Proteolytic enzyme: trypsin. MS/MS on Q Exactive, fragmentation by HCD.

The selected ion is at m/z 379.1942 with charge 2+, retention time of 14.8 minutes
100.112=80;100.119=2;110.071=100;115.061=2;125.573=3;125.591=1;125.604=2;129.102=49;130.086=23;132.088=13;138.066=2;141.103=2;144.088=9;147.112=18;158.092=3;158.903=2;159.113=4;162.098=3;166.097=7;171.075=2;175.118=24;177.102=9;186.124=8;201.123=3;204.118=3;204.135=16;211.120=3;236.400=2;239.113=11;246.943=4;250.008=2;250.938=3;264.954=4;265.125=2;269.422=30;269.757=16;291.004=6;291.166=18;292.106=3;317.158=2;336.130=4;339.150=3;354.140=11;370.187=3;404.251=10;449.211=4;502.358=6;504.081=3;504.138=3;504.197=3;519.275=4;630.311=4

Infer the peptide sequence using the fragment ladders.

The precursor ion at m/z 379.1942 carries charge 2+, so its neutral mass is 756.374 Da.

y ladder as read from the C-terminus, with water plus a proton (19.018) as the base:
y1 147.112: +128.094 = K
y2 204.135: +57.023 = G
y3 291.166: +87.031 = S
y4 404.251: +113.085 = L/I
y5 519.275: +115.024 = D
Gap from the last y ion to MH+: 238.11 = perhaps H + T (order unknown)

The b series is read from the N-terminus and starts from a proton (1.007):
b2 239.113: +238.106 = perhaps H + T (order unknown)
b3 354.140: +115.027 = D

Putting the steps together: <gap 238.106>DLSGK. This is not a full sequence. I and L are not distinguished.

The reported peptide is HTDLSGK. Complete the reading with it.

Gap 238.106 -> HT (238.107)
Peptide mass: 756.377 Da (calculated).

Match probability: 99%
Annotated peaks:
mz,ion
110.071,H immonium
129.102,y1-18
130.086,y1-17
147.112,y1
186.124,y2-18
201.123,int(LS)
204.135,y2
211.120,a2
239.113,b2
291.166,y3
336.130,b3-18
354.140,b3
370.187,prec-18^2
404.251,y4
449.211,b4-18
519.275,y5